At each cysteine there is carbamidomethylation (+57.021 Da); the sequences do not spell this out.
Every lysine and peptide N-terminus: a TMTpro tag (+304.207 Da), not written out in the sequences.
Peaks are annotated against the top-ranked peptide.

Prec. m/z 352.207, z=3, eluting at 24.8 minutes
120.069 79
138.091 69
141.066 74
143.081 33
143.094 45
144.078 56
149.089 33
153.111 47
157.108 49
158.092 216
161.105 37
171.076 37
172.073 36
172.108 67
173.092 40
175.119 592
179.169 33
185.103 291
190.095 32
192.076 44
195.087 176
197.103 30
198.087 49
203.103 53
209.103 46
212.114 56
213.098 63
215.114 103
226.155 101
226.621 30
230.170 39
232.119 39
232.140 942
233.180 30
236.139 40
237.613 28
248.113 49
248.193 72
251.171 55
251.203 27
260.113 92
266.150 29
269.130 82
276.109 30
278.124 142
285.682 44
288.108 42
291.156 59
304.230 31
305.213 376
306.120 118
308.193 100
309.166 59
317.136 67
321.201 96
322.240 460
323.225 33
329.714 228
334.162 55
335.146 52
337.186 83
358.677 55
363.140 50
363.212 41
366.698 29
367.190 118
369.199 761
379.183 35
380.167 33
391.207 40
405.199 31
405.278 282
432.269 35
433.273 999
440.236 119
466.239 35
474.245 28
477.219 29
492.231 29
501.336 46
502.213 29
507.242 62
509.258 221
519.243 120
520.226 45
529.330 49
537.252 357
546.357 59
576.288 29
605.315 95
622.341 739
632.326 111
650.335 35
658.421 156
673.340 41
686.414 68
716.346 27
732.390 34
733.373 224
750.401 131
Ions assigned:
- y1 +R, 175.119
- y2 +G, 232.140
- y3 +H, 369.199
- y3^2, 185.103
- y4 +A, 440.236
- y5 +S[Dehydrated], 509.258
- y6 +I, 622.341
- b1 +Q, 433.273
- b2 +I, 546.357
- b4 +S[Dehydrated]A, 686.414
- y1-18, 157.108
- y1-17, 158.092
- y2-17, 215.114
- y5-17, 492.231
- y6-17, 605.315
- b2-17, 529.330
- a1, 405.278
- a4, 658.421
- int. S[Dehydrated]A, 141.066
- int. HG, 195.087
- int. AH, 209.103
- int. S[Dehydrated]AH-18, 260.113
- int. S[Dehydrated]AH, 278.124
- int. S[Dehydrated]AHG, 335.146
- int. IS[Dehydrated]AH, 391.207
- whole tag, 305.213
Plausible peptides: {"QIS[Dehydrated]AHGR": "strong"}
Calculated mass: 1053.6004 Da; Bonds covered: 6 of 6; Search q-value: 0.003; Protein match: Serine/threonine-protein kinase DCLK2 (DCLK2, Q8N568); Observed mass: 1053.599 Da

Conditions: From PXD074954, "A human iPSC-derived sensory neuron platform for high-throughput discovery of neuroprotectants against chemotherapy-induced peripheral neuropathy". In terms of species, the sample is from Homo sapiens. Experimental condition: run type: fraction series; extract: Fe-NTA phosphopeptide enrichment; fraction: 11. The digestion used trypsin. Instrument: Orbitrap Ascend, HCD.